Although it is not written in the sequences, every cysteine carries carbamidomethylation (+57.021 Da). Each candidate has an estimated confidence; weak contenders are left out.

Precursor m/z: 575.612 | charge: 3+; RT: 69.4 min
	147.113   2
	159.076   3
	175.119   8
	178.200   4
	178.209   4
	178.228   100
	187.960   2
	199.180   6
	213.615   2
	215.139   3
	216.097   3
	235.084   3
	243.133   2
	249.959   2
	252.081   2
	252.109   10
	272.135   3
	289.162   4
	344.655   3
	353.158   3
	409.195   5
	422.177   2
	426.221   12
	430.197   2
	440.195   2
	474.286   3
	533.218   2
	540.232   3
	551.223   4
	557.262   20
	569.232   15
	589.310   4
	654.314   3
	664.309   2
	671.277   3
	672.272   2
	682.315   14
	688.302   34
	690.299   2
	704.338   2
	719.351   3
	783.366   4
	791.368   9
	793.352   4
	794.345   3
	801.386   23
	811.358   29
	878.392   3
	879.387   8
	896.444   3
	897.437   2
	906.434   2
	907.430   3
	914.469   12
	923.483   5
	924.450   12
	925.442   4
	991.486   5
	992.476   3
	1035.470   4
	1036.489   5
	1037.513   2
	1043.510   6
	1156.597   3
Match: HNTSELELLMMHNR
How sure: 99%
Close rivals: nothing close
Formula: C71H117N23O23S2
Theoretical neutral mass: 1723.8134 Da
Bonds covered: 11 of 13
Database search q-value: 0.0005
Observed mass: 1723.814 Da
Peptide ends: one end was not made by the enzyme
Residues whose order the peaks leave open: H1-N2, S4-E5
Matched peaks: y1 175.119, y3++ 213.615, int(EL-CO) 215.139, int(NT) 216.097, b2-NH3 235.084, int(EL) 243.133, b2 252.109, y2-NH3 272.135, y2 289.162, y5++ 344.655, b3 353.158, y3-NH3 409.195, b4-H2O 422.177, y3 426.221, y4-NH3 540.232, b5-H2O 551.223, y4 557.262, b5 569.232, b6-H2O 664.309, y5-NH3 671.277, b6 682.315, y5 688.302, a7 783.366, b7-H2O 793.352, y6 801.386, b7 811.358, a8 896.444, y7-NH3 897.437, b8-H2O 906.434, b8-H2O isotope 907.430, y7 914.469, b8 924.450, y8 1043.510, y9 1156.597

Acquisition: Taxon: Arabidopsis thaliana. Sample details: strain: Col-0; method: IP-MS, 140 min gradient, Orbitrap. Protease: trypsin. Fragmented using HCD.